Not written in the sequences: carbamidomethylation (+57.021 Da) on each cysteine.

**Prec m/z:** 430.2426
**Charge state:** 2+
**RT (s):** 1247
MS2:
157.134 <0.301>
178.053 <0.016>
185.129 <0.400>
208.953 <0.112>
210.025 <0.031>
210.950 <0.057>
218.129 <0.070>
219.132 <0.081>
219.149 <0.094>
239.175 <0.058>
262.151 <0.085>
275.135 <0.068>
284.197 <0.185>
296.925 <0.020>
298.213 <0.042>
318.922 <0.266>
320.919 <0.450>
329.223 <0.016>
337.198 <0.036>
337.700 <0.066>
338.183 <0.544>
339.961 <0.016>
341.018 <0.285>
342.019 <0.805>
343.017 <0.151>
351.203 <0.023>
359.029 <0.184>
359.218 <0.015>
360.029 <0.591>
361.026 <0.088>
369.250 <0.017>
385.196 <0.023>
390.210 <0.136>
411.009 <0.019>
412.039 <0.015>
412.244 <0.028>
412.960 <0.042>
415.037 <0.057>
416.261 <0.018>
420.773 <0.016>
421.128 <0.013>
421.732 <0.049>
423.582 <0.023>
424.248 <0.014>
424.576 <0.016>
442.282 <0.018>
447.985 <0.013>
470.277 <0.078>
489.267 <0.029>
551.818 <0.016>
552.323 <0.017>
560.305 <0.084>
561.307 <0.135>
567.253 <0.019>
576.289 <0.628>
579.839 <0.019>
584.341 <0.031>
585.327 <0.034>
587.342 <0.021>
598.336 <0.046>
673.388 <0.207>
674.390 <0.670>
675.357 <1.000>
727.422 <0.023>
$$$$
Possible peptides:
#1 AIVWQSR | likely
Measured neutral mass: 858.471 Da
Peak annotations:
157.134 → a2
185.129 → b2
262.151 → y2
284.197 → b3
338.183 → y5²⁺
390.210 → y3
421.732 → precursor-NH3²⁺
442.282 → a4
470.277 → b4
576.289 → y4
598.336 → b5
675.357 → y5

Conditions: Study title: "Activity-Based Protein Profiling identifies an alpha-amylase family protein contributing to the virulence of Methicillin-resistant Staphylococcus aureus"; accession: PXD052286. The sample was sourced from Staphylococcus aureus. Recorded for this sample: strain: USA300 JE2; material: cells; medium: tryptic soy agar with 100 mM MgCl2; time: 24 h growth; extract: streptavidin enrichment of probe-labelled proteins. The protease used was trypsin. Fragmentation was carried out by CID, with LTQ Orbitrap as the instrument.